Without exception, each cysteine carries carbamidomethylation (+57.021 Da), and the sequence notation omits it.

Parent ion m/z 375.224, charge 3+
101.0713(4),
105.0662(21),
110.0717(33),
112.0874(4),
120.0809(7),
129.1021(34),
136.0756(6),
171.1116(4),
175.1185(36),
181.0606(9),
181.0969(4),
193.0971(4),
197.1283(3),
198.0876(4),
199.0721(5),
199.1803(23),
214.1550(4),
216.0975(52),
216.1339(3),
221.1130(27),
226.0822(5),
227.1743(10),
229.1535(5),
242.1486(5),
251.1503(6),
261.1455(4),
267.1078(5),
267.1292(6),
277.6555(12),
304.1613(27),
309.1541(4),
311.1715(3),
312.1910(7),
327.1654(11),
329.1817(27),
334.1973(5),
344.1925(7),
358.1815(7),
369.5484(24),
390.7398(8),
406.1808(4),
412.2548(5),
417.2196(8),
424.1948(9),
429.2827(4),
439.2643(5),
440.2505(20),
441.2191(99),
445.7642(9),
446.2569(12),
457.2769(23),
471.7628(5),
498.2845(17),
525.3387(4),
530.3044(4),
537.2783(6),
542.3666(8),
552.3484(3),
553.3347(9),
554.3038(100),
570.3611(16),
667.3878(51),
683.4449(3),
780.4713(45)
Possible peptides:
1) KSQLIIHQ[+0.9840]R | fairly confident
2) KSQLLLHQ[+0.9840]R | doubtful
Mass alone cannot separate the I and L versions.
PTMs: deamidation on Q8
Formula: C49H86N16O14
Matched intensity: 82%
Bond coverage: 8 of 8
Neutral mass: 1122.650 Da
Residues whose order the peaks leave open: none
Annotation (top candidate):
m/z 175.1185: y1
m/z 304.1613: y2
m/z 441.2191: y3
m/z 221.1130: y3^2
m/z 554.3038: y4
m/z 277.6555: y4^2
m/z 667.3878: y5
m/z 334.1973: y5^2
m/z 780.4713: y6
m/z 390.7398: y6^2
m/z 498.2845: y8^2
m/z 216.1339: b2
m/z 344.1925: b3
m/z 457.2769: b4
m/z 570.3611: b5
m/z 683.4449: b6
m/z 424.1948: y3-17
m/z 537.2783: y4-17
m/z 446.2569: y7-17^2
m/z 327.1654: b3-17
m/z 439.2643: b4-18
m/z 440.2505: b4-17
m/z 552.3484: b5-18
m/z 553.3347: b5-17
m/z 429.2827: a4
m/z 542.3666: a5
m/z 369.5484: p-17^3
m/z 198.0876: int SQ-18
m/z 199.1803: int LI-28
m/z 214.1550: int QL-28
m/z 216.0975: int SQ
m/z 227.1743: int LI
m/z 242.1486: int QL
m/z 251.1503: int IH
m/z 267.1078: int HQ[+0.9840]
m/z 311.1715: int SQL-18
m/z 329.1817: int SQL
m/z 101.0713: Imm-Q
m/z 110.0717: Imm-H
m/z 112.0874: Imm-R-17

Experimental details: Derived from Homo sapiens. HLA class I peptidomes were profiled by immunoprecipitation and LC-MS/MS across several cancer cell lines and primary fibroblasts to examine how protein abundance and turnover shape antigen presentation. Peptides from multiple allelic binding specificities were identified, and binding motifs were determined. Experimental condition: strain: HCC1143; material: cells; extract: HLA class I bound peptides (immunoprecipitation); method: Q Exactive. The peptide ions were fragmented by HCD.